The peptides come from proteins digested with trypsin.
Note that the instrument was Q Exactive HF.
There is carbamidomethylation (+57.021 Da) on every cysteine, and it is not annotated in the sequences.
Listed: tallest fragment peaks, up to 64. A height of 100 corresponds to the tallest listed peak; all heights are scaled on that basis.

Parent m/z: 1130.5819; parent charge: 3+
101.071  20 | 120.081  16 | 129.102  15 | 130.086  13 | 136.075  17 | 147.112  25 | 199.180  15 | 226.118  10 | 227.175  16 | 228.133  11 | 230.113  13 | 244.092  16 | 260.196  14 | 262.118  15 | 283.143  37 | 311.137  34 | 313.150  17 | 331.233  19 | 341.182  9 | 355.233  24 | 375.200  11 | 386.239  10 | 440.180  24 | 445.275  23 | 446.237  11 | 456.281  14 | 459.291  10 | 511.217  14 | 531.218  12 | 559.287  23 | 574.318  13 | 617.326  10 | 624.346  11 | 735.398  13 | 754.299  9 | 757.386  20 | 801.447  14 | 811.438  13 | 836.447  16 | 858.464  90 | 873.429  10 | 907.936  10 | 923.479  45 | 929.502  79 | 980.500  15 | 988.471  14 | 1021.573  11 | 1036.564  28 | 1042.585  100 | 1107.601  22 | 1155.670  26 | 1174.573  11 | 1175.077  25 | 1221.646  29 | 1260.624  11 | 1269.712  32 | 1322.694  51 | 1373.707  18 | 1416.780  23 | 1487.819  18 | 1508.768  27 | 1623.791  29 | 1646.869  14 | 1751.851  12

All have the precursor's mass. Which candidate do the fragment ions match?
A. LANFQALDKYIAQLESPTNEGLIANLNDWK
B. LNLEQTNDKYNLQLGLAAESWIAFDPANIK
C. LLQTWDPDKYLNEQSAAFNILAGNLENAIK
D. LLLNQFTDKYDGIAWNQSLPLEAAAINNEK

Answer: C
Matched b and y fragment ions: 3 for A, 6 for B, 20 for C and 3 for D.

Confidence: 0.99
Assignments: 1042.585 -> y10; 858.464 -> y8; 929.502 -> y9; 1269.712 -> y12; 1155.670 -> y11; 147.112 -> y1; 1175.077 -> b20²⁺ isotope; 355.233 -> b3; 445.275 -> y4; 1416.780 -> y13; 101.071 -> Imm-Q; 757.386 -> b6; 331.233 -> y3; 1373.707 -> b11; 1487.819 -> y14; 136.075 -> Imm-Y; 244.092 -> internal NE; 120.081 -> Imm-F; 227.175 -> b2; 262.118 -> internal FN; 199.180 -> a2; 129.102 -> y1-H2O; 456.281 -> b4; 801.447 -> y7; 260.196 -> y2; 230.113 -> internal QT; 130.086 -> y1-NH3; 574.318 -> y5; 531.218 -> internal QTWD; 228.133 -> internal LN; 1174.573 -> b20²⁺; 446.237 -> internal AFNI; 624.346 -> b5-H2O; 375.200 -> internal FNI; 1260.624 -> b10; 907.936 -> b15-NH3²⁺; 617.326 -> internal PDKYL; 341.182 -> internal PDK